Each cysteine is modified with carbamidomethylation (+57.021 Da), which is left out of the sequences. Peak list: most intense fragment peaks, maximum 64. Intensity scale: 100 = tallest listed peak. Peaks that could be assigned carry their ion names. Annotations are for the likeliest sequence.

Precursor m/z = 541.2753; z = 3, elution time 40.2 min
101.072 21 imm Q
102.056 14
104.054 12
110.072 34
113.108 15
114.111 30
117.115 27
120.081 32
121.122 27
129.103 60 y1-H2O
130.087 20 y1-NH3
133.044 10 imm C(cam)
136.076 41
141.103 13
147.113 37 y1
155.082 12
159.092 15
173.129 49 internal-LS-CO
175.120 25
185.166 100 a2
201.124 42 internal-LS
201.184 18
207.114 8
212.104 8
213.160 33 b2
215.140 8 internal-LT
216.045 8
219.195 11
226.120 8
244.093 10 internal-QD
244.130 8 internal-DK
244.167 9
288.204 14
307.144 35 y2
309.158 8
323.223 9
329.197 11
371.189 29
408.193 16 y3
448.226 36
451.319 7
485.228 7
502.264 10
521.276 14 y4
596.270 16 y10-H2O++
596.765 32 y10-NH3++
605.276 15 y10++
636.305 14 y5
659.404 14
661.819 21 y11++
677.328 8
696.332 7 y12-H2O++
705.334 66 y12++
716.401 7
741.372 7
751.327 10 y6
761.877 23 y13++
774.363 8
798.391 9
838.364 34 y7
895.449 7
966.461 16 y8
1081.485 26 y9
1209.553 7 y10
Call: VLSLQDKSDDLTCK (very high, 99%)
Modifications: only the fixed ones
Molecular formula: C67H116N18O26S
Calculated monoisotopic mass: 1620.8029 Da
Precursor mass error: +0.7 ppm
Matched intensity: 57%
From protein: Probable proline--tRNA ligase, mitochondrial (PARS2, Q7L3T8)
Location: 56-69
Stretches of unproven order: none

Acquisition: The material is from Homo sapiens. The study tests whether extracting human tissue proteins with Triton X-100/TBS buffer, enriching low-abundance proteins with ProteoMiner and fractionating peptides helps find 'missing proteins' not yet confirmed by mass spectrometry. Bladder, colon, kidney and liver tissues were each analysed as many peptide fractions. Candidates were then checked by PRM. Conditions of this sample: material: kidney tissue; method: LC-MS/MS, Q Exactive HF. Protease: trypsin. Fragmentation method: HCD.